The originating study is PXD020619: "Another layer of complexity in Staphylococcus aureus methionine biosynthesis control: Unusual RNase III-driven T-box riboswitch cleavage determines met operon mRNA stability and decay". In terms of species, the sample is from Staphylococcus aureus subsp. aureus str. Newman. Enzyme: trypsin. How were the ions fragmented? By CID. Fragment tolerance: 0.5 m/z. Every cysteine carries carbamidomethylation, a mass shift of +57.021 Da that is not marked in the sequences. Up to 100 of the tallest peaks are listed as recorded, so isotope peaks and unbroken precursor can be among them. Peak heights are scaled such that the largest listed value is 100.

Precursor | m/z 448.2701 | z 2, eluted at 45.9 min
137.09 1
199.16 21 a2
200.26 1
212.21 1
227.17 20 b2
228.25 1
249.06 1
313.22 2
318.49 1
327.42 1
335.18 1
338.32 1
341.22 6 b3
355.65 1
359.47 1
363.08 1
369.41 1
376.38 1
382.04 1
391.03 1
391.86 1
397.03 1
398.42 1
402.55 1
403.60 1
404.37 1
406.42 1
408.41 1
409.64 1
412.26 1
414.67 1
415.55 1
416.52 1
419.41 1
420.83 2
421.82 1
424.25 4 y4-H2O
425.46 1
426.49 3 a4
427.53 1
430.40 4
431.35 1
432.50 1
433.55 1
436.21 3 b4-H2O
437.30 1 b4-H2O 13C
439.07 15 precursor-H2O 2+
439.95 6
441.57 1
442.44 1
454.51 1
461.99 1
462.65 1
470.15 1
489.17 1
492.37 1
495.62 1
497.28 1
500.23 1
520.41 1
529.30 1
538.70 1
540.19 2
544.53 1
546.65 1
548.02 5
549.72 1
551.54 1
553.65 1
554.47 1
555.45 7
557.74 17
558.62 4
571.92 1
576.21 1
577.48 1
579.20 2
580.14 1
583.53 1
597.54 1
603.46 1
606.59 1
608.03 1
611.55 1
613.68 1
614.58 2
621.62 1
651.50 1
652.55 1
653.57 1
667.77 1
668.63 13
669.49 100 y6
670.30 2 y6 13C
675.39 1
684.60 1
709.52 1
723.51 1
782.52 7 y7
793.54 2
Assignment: IINIETGK(+8) (0.99)
Chemical formula: C33[13C]6H70N8[15N]2O13
Error: -1.0 ppm
Matched intensity: 59%
Source protein: Conserved virulence factor B (cvfB, Q99U93)
Protein positions: 278-285
Protein's organism: Staphylococcus aureus
Order taken from the database: I4-K8